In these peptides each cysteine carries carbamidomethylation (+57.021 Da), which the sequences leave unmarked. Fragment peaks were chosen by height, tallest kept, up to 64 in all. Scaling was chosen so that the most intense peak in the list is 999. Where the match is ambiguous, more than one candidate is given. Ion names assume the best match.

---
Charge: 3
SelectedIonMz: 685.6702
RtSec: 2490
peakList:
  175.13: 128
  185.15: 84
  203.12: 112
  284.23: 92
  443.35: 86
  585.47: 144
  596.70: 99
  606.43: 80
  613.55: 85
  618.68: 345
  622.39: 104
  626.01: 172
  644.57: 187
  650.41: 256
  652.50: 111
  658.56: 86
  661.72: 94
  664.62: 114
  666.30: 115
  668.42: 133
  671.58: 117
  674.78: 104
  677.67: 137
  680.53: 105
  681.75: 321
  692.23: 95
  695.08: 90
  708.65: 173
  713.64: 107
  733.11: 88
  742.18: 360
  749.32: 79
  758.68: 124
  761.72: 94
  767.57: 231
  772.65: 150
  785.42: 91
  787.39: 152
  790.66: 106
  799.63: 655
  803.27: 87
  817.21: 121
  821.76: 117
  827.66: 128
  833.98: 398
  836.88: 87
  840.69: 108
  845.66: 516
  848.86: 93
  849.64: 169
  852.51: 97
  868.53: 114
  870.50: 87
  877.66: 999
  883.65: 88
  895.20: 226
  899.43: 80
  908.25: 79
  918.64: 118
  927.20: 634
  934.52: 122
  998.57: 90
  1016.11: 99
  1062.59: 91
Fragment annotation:
175.13: y1 +R
650.41: y5
787.39: y6 +H
934.52: y7 +M(ox)
1062.59: y8 +K
613.55: y9(2+) +Y
713.64: y11(2+) +SL
742.18: y12(2+) +G
799.63: y13(2+) +D
848.86: y14(2+) +V
877.66: y15(2+) +G
927.20: y16(2+) +V
618.68: y16(3+)
203.12: b2 +TT
185.15: b2-H2O
284.23: b3-H2O
626.01: b12-H2O(2+)
Proposed peptide: TTVGVDGSLYKM(ox)HPQYSR (99%)
PTMs: oxidation on M12 | Monoisotopic mass: 2053.9891 Da | Precursor error: -0.2 ppm | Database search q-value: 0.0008 | Order not shown by the fragments: S8-L9, P14-S17

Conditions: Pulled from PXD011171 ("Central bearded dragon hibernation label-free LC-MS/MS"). In terms of species, the sample is from Pogona vitticeps. Tissue homogenized in RIPA buffer with protease inhibitors, trypsin digestion, nanoLC C18 60 min gradient, Orbitrap Fusion Lumos positive DDA, HCD with ion-trap MS2, label-free quantification, Mascot search. Proteins were digested with trypsin. The peptides were measured on Orbitrap Fusion Lumos. Fragment m/z values are accurate only to about 0.5.